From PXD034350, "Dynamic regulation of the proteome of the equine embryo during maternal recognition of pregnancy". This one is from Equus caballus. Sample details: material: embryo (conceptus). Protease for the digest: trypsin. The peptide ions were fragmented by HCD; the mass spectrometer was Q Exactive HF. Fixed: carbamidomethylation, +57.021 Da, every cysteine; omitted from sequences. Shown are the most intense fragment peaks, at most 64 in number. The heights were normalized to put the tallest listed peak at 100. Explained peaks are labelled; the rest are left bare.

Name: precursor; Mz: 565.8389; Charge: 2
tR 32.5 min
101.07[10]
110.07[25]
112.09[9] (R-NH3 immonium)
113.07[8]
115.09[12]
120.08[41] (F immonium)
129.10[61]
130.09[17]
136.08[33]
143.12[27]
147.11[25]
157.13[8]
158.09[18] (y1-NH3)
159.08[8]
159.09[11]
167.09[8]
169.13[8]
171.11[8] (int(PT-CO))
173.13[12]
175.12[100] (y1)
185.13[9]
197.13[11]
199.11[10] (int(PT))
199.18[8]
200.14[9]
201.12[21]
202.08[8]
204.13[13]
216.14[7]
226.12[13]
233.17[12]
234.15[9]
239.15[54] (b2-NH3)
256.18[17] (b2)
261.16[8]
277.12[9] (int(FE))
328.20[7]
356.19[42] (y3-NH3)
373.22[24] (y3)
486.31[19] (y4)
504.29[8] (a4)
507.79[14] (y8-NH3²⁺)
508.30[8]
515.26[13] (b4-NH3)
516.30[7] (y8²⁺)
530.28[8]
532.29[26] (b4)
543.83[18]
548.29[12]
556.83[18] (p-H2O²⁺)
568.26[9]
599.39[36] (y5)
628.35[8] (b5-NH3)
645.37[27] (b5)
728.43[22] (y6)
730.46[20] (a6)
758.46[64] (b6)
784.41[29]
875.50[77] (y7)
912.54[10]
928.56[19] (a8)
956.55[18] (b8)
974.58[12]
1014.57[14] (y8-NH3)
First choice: VRFEILPTR
Chance of being right: 99%
PTMs: none
Formula: C52H87N15O13
Theoretical neutral mass: 1129.6608 Da
Precursor error: +2.2 ppm
Bonds covered: 7 of 8
Protein: protein-glutamine gamma-glutamyltransferase (TGM3, F6YMM5)
Position in protein: 658-666
Organism: Equus caballus
Order taken from the database: P7-T8